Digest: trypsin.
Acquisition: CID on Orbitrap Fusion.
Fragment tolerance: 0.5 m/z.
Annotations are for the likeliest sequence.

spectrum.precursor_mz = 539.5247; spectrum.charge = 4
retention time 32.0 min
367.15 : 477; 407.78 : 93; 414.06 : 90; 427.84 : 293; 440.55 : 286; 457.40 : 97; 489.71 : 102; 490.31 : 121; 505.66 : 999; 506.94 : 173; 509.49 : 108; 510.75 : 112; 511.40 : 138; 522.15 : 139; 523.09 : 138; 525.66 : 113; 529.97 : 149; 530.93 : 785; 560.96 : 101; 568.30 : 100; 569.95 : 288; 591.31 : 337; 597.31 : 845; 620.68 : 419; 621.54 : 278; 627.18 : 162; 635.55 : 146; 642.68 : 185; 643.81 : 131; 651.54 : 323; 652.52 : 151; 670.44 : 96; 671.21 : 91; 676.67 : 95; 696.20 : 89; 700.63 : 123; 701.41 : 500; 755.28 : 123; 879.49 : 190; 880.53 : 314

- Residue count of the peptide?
  Number of residues: 19.

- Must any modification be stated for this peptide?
  None to report.

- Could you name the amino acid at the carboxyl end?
  K, that is, lysine.

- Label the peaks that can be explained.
  367.15 [b4], 427.84 [b8^2], 509.49 [b9^2], 568.30 [y5], 569.95 [y10^2], 597.31 [y15^3], 627.18 [b6], 635.55 [y16^3], 651.54 [y11^2], 696.20 [y6], 755.28 [b7], 879.49 [b16^2]

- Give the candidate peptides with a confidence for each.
  GGHDPYKVYAAYHQAVNHK
Match confidence: 99%
Alternative assignments: none in contention

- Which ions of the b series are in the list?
  b4, b6, b7, b8, b9 and b16.

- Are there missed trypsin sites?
  1, after K7.

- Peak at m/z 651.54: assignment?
  The peak at m/z 651.54 is y11^2: the last 11 residues (YAAYHQAVNHK), charge 2+.